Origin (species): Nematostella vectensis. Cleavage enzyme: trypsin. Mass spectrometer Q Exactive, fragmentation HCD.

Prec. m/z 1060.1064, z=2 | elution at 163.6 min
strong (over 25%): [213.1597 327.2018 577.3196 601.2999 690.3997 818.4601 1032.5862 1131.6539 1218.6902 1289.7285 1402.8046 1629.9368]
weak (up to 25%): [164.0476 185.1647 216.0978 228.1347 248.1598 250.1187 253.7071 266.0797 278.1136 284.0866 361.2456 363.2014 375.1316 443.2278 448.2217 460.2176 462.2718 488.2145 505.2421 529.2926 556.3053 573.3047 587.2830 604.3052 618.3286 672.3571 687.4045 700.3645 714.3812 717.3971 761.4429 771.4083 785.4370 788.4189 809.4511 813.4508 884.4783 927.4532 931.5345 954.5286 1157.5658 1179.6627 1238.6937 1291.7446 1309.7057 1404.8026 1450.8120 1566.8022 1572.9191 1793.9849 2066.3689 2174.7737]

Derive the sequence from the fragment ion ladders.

With m/z 1060.1064 and charge 2+, the precursor has a neutral mass of 2118.198 Da.

Reading from the C-terminal end, the y series starts at water plus a proton (19.018):
y2 248.1598: +229.1420 = possibly K + T (order not shown)
y3 361.2456: +113.0858 = L/I
y5 577.3196: +216.0740 = possibly D + T, or E + S (order not shown)
y6 690.3997: +113.0801 = L/I
y7 761.4429: +71.0432 = A
y8 818.4601: +57.0172 = G
y9 931.5345: +113.0744 = L/I
y10 1032.5862: +101.0517 = T
y11 1131.6539: +99.0677 = V
y12 1218.6902: +87.0363 = S
y13 1289.7285: +71.0383 = A
y14 1402.8046: +113.0761 = L/I
y16 1572.9191: +170.1145 = possibly A + V, or G + L/I (order not shown)
What is left from the last y ion to MH+: 546.29 = an unresolved gap

In the b series, reading runs from the N-terminus and begins at a proton (1.007):
b2 213.1597: +212.1524 = possibly L/I + V (order not shown)
b3 327.2018: +114.0421 = N
b 604.3052: +277.1034 = possibly N + Y (order not shown)
b 717.3971: +113.0919 = L/I
b 1629.9368: +912.5397 = an unresolved gap

Joining the ladders at b 327.2018 and y 1572.9191: 220.09 = possibly G + Y (order not shown)
Joining the ladders at b 604.3052 and y 1572.9191: 57.01 = G
Joining the ladders at b 1629.9368 and y 577.3196: 87.04 = S
Joining the ladders at b 1629.9368 and y 361.2456: 129.03 = E

From these steps alone: <212.1524>N<220.09>GLLASVTLGALSEL<229.1420>. L stands for leucine or isoleucine, which have the same mass.

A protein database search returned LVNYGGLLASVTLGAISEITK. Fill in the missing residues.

LV weighs 212.152, for the gap of 212.1524.
YG weighs 220.085, for the gap of 220.09.
TK weighs 229.143, for the gap of 229.1420.
Total: 2118.194 Da calculated, 2118.198 Da from the precursor.

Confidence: very high
Matched peaks: 185.1647 (a2), 213.1597 (b2), 228.1347 (int(GGL)), 248.1598 (y2), 250.1187 (int(NY-CO)), 278.1136 (int(NY)), 327.2018 (b3), 361.2456 (y3), 577.3196 (y5), 587.2830 (b6-NH3), 604.3052 (b6), 690.3997 (y6), 700.3645 (b7-NH3), 717.3971 (b7), 761.4429 (y7), 813.4508 (b8-NH3), 818.4601 (y8), 884.4783 (b9-NH3), 931.5345 (y9), 1032.5862 (y10), 1131.6539 (y11), 1218.6902 (y12), 1289.7285 (y13), 1402.8046 (y14), 1572.9191 (y16), 1629.9368 (b17)